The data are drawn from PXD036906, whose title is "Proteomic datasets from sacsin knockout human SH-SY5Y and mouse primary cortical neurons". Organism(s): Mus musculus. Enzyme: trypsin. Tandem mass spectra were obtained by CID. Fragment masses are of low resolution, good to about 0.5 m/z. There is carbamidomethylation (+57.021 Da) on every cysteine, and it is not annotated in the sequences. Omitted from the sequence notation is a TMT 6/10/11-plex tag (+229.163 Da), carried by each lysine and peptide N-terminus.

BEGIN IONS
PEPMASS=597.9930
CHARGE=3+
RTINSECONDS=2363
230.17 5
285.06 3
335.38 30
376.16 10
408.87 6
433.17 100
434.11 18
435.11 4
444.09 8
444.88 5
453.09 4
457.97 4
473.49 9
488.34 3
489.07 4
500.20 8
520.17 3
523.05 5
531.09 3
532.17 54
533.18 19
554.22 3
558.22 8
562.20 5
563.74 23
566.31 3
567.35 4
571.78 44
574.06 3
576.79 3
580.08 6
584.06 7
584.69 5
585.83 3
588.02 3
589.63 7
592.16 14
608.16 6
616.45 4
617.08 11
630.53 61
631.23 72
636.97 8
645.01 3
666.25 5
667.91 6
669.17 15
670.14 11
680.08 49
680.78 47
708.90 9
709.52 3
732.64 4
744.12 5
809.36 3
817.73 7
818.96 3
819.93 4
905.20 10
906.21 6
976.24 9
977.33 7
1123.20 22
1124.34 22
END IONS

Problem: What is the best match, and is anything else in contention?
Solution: VESSSGEAFHVGK
Certainty: secure, 99%

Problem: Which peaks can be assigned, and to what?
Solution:
376.16	y1
433.17	y2
434.11	y2 M+1
453.09	b7(2+)
457.97	b2
500.20	y7-NH3(2+) or y7-H2O(2+)
532.17	y3
533.18	y3 M+1
562.20	b9(2+)
571.78	y9-H2O(2+)
592.16	parent-H2O(3+)
631.23	b10(2+)
669.17	y4
680.08	b11(2+)
708.90	b12(2+)
905.20	b7
906.21	b7 M+1
976.24	b8
1123.20	b9

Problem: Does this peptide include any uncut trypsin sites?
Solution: No site was missed.

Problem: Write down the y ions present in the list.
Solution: y1, y2, y3 and y4.